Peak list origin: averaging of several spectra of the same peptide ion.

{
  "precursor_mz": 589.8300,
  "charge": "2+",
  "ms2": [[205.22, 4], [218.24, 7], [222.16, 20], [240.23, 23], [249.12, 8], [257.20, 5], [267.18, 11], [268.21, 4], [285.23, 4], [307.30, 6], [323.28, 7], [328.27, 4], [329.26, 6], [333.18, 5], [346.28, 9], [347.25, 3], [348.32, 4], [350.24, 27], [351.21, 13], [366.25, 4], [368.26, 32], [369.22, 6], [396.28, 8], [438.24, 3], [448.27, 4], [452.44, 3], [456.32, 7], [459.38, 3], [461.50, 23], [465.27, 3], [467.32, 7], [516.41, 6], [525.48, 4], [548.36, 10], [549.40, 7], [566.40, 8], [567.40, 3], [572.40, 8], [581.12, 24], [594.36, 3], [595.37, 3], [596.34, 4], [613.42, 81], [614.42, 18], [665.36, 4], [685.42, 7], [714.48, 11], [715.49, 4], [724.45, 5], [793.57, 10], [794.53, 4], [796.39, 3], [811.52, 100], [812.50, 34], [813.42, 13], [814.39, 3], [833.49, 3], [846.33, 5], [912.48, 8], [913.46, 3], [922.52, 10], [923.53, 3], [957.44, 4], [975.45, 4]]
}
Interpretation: Q[-17.0265]KQPTPGIQAK
Assignment confidence: confident, 99%
Formula: C52H87N15O16 | Theoretical neutral mass: 1177.6455 Da
Peak labels:
- 218.24: y2
- 222.16: b2-H2O
- 240.23: b2
- 307.30: y6^2
- 328.27: y3-H2O
- 329.26: y3-NH3
- 346.28: y3
- 350.24: b3-H2O
- 368.26: b3
- 369.22: b3 13C
- 448.27: b4-NH3
- 459.38: y4
- 461.50: y9-H2O^2
- 465.27: b4
- 516.41: y5
- 548.36: b5-H2O
- 566.40: b5
- 567.40: b5 13C
- 581.12: p-H2O^2
- 613.42: y6
- 614.42: y6 13C
- 714.48: y7
- 715.49: y7 13C
- 793.57: y8-H2O
- 811.52: y8
- 812.50: y8 13C
- 833.49: b8
- 922.52: y9-NH3
- 923.53: y9-NH3 13C

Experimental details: The biological source of the sample is Escherichia coli. Which fragmentation method? HCD. MS2 resolution: low (0.5 m/z tolerance).